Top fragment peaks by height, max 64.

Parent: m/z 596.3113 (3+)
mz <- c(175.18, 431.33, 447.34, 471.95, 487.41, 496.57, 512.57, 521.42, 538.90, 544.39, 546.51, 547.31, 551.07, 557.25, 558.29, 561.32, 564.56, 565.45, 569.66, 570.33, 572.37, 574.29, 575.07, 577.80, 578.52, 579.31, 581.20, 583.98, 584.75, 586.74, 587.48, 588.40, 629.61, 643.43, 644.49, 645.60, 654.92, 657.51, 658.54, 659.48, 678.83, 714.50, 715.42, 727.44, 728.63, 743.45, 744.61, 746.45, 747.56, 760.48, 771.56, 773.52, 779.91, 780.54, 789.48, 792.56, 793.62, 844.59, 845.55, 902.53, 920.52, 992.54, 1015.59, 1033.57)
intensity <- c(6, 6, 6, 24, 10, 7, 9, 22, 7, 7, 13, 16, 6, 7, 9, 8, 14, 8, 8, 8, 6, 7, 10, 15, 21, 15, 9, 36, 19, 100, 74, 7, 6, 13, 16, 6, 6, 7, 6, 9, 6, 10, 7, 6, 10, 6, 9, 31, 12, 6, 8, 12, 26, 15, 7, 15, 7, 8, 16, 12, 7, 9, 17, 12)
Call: VEGKDGEVQVSDLVQGK 0.99
Modifications: none; Chemical formula: C75H127N21O29; Theoretical neutral mass: 1785.9109 Da; Mass error: +0.7 ppm; Explained intensity: 23%; Cleavages seen: 10 of 16; Taxon: Magallana gigas; Observed mass: 1785.912 Da; Residues the ladder does not order: G3-V8, G16-K17
Identified fragments: y4 = 431.33; y5 = 544.39; y6 = 659.48; y7 = 746.45; y8 = 845.55; y9^2+ = 487.41; y15^2+ = 779.91; y16^2+ = 844.59; b9^2+ = 471.95; b10^2+ = 521.42; b14^2+ = 728.63; b15^2+ = 792.56; y7 iso1 = 747.56

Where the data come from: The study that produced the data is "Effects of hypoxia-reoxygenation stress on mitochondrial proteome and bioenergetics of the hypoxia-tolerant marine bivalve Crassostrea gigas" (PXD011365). The sample under study is from Magallana gigas. Protein cleavage by trypsin. The fragment scans are low resolution (about ±0.5 m/z).